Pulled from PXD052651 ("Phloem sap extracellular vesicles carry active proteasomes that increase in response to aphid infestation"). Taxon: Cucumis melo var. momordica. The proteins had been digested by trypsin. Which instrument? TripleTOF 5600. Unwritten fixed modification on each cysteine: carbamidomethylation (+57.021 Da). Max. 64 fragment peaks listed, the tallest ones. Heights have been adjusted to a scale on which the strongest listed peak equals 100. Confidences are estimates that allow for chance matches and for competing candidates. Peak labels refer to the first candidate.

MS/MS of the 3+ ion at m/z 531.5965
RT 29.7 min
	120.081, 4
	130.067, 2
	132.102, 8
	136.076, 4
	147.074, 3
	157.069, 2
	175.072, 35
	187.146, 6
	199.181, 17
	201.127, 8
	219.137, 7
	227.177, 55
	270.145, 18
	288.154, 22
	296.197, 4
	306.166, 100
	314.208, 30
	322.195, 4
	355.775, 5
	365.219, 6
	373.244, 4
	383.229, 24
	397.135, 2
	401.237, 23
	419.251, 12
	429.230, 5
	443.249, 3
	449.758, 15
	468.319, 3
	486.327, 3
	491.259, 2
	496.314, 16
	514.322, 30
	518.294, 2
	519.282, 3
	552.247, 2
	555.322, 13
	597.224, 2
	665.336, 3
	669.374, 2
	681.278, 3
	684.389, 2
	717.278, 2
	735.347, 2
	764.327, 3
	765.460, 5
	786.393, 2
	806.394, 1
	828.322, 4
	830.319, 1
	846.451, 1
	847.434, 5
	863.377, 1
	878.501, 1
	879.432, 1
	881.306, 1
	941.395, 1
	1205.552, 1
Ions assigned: 552.247: y4 | 681.278: y5 | 828.322: y6 | 941.395: y7 | 555.322: b5 | 765.460: b7 | 383.229: b7++ | 120.081: Imm-F
Peptide: LRDGLPLM(ox)EDDFR (fairly high)
Modifications: oxidation on M8; Formula: C68H109N19O23S; Share of listed intensity explained: 10%; Measured neutral mass: 1591.768 Da